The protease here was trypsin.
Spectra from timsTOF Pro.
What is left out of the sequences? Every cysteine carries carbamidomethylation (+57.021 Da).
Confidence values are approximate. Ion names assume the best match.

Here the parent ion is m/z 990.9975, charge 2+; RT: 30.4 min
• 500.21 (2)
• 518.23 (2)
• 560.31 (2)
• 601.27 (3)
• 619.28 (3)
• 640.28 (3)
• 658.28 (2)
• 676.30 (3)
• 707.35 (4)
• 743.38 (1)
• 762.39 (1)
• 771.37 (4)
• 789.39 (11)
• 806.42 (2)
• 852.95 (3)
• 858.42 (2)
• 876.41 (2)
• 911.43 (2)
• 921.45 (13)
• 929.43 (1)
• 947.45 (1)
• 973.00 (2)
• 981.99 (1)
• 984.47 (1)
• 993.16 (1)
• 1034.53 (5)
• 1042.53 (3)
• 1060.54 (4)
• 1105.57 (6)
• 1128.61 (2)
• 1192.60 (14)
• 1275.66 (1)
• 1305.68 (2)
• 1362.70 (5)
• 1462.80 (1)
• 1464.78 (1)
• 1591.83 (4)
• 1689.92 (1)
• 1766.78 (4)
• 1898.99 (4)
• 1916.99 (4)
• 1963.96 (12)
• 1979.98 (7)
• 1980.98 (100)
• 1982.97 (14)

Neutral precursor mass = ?
1979.980 Da, where the mass equals 2 times (m/z − 1.00728).

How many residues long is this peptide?
18 residues.

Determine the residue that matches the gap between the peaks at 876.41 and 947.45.
Gap 71.04: alanine (A), residue mass 71.04.

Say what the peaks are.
{"560.31": "y(5)", "707.35": "y(6) +M[+15.9949]", "806.42": "y(7) +V", "921.45": "y(8) +D", "1034.53": "y(9) +I", "1105.57": "y(10) +A", "1192.60": "y(11) +S", "1305.68": "y(12) +I", "1362.70": "y(13) +G", "1591.83": "y(15) +QT", "852.95": "y(16)^2 +I", "518.23": "b(4)", "619.28": "b(5) +T", "676.30": "b(6) +G", "789.39": "b(7) +I", "876.41": "b(8) +S", "947.45": "b(9) +A", "1060.54": "b(10) +I", "500.21": "b(4)-18", "601.27": "b(5)-18", "658.28": "b(6)-18", "771.37": "b(7)-18", "929.43": "b(9)-18", "1042.53": "b(10)-18", "981.99": "precursor-18^2", "1980.98": "precursor"}

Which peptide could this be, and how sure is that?
1. EM[+15.9949]IQTGISAIDVM[+15.9949]NSIAR (confident)

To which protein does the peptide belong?
Vacuolar proton pump subunit B (L916_09363, W2J0F8), residues 148 to 165 (shared; other genes: 1).

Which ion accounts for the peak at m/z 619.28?
The ion b(5) accounts for m/z 619.28: the first 5 residues (EMIQT), charge 1+.

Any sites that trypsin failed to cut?
There are none.

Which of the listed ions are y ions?
y5, y6, y7, y8, y9, y10, y11, y12, y13, y15 and y16.